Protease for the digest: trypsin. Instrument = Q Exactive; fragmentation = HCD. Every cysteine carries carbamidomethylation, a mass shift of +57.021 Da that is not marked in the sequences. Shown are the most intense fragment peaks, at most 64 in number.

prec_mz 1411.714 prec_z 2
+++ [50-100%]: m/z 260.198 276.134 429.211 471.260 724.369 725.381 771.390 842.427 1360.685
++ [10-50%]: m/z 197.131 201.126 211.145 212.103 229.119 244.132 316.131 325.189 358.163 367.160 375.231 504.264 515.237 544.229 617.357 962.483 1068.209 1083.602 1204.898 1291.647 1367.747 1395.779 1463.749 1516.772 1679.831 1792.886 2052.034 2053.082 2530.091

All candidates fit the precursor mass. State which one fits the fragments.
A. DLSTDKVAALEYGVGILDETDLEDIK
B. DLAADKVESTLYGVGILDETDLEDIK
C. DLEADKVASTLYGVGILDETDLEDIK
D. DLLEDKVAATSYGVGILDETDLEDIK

Answer C: DLEADKVASTLYGVGILDETDLEDIK. b and y ions that find a matching peak: 9 for A, 11 for B, 15 for C and 9 for D.

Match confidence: 0.90
Explained peaks: 201.126 -> a2 | 229.119 -> b2 | 244.132 -> internal DK | 260.198 -> y2 | 358.163 -> b3 | 375.231 -> y3 | 504.264 -> y4 | 544.229 -> b5 | 617.357 -> y5 | 771.390 -> b7 | 842.427 -> b8 | 962.483 -> y8 | 1360.685 -> y12 | 1516.772 -> y14 | 1679.831 -> y15 | 1792.886 -> y16 | 2052.034 -> y19